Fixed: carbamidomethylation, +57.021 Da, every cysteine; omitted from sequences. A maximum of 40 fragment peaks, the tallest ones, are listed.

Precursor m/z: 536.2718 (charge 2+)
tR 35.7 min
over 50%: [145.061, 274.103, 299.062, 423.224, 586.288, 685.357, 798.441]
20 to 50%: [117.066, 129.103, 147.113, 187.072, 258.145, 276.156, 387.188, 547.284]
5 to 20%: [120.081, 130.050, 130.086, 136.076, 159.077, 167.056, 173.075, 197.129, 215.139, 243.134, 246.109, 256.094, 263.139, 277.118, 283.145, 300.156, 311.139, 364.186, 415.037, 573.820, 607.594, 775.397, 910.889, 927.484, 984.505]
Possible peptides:
1. SGELVYFEK 0.99
Error: +0.6 ppm
From protein: Protein Wnt-10b (WNT10B, O00744)
Observed mass: 1070.529 Da
Fragment matches:
| m/z | ion |
|---|---|
| 117.066 | a2 |
| 120.081 | F immonium |
| 129.103 | y1-H2O |
| 130.086 | y1-NH3 |
| 136.076 | Y immonium |
| 145.061 | b2 |
| 147.113 | y1 |
| 159.077 | internal-GE-CO |
| 187.072 | internal-GE |
| 215.139 | internal-EL-CO |
| 243.134 | internal-EL |
| 246.109 | a3 |
| 256.094 | b3-H2O |
| 258.145 | y2-H2O |
| 263.139 | internal-VY |
| 274.103 | b3 |
| 276.156 | y2 |
| 277.118 | internal-FE |
| 283.145 | internal-YF-CO |
| 300.156 | internal-GEL |
| 311.139 | internal-YF |
| 387.188 | b4 |
| 423.224 | y3 |
| 586.288 | y4 |
| 685.357 | y5 |
| 798.441 | y6 |
| 927.484 | y7 |
| 984.505 | y8 |

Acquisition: Sample origin: Homo sapiens. Peptides were fragmented with HCD.